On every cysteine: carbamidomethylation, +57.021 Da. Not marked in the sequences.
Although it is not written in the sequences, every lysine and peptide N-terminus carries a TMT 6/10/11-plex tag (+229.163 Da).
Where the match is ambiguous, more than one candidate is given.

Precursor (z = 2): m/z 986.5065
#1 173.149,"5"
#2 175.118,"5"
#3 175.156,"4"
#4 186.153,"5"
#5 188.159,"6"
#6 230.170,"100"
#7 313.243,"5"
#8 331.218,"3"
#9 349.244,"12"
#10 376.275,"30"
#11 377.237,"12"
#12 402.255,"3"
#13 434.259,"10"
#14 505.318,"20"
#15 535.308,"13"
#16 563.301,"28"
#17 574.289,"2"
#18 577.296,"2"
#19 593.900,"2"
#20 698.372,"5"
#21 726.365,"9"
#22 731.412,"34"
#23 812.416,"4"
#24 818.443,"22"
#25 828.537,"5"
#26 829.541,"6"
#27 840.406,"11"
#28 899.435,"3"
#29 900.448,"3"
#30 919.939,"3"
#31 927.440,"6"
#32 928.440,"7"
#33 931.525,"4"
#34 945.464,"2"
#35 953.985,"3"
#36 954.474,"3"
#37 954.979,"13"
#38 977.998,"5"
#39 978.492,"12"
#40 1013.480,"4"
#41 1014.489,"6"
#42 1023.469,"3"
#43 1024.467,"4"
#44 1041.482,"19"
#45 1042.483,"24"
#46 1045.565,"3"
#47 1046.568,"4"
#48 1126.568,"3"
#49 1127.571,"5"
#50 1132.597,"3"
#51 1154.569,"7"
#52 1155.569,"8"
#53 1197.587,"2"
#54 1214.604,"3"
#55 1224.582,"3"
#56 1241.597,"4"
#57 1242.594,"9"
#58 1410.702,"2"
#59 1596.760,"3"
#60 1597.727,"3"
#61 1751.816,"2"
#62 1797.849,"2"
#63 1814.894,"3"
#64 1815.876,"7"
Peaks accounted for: y1 376.275, y2 505.318, y4 731.412, y5 818.443, y6 931.525, y7 1045.565, y8 1132.597, b1 377.237, b2 434.259, b3 563.301, b4 726.365, b5 840.406, b6 927.440, b7 1041.482, b8 1154.569, b9 1241.597, b7-H2O 1023.469, b9-NH3 1224.582, a1 349.244, a3 535.308, a4 698.372, a5 812.416, a7 1013.480, a8 1126.568, precursor-NH3++ 977.998, whole tag 230.170, b6 13C 928.440, b8 13C 1155.569
Best candidate: FGEYNSNISPEEK, 0.99
PTMs: only the fixed ones
Formula: C82[13C]8H136N18[15N]2O29
Cleavages seen: 11 of 12
Observed mass: 1970.998 Da
Order taken from the database: P10-E11

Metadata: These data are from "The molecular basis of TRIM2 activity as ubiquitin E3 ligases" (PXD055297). Species listed for the study: Homo sapiens and Mus musculus. Sample conditions: method: TMT isobaric labelling, high pH reversed-phase fractionation, nanoLC-MS/MS DDA; fraction: fraction 10. Enzymatic digestion was performed using trypsin. Fragmented using HCD.